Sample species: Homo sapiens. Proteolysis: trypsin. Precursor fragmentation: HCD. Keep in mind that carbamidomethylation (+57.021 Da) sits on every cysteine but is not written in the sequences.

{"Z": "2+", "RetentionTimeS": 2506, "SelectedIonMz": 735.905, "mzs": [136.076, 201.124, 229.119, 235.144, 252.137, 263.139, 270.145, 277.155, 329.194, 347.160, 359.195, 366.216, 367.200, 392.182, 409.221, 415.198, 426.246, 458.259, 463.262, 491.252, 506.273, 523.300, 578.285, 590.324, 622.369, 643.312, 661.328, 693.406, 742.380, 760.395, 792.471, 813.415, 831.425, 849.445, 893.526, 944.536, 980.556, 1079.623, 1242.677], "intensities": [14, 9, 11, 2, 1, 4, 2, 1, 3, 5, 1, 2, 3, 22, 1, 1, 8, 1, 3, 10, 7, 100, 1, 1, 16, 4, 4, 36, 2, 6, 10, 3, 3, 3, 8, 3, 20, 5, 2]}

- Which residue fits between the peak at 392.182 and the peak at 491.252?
  The gap is 99.070, which matches valine (V), residue mass 99.068.

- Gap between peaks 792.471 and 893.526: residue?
  The separation is 101.055, consistent with threonine (T) at residue mass 101.048.

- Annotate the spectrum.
  y(3) +PGR 329.194
y(4) +P 426.246
y(5) +P 523.300
y(6) +V 622.369
y(7) +A 693.406
y(8) +V 792.471
y(9) +T 893.526
y(10) +S 980.556
y(11) +V 1079.623
y(12) +Y 1242.677
b(2) +DI 229.119
b(3) +Y 392.182
b(4) +V 491.252
b(5) +S 578.285
b(8) +TVA 849.445
y(4)-NH3 409.221
y(5)-NH3 506.273
b(6)-H2O 661.328
b(7)-H2O 760.395
b(8)-H2O 831.425
a(2) 201.124
internal-YV-CO 235.144
internal-PPG 252.137
internal-YV 263.139
internal-IY 277.155
internal-STVA 359.195
imm Y 136.076

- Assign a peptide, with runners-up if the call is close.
  DIYVSTVAVPPPGR [near certain, 99%]

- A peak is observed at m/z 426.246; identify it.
  The peak at m/z 426.246 is assigned to y(4), which represents the last 4 residues (PPGR), charge 1+.

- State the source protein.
  DDB1- and CUL4-associated factor 15 (DCAF15, Q66K64), residues 179 to 192.

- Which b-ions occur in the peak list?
  b2, b3, b4, b5 and b8.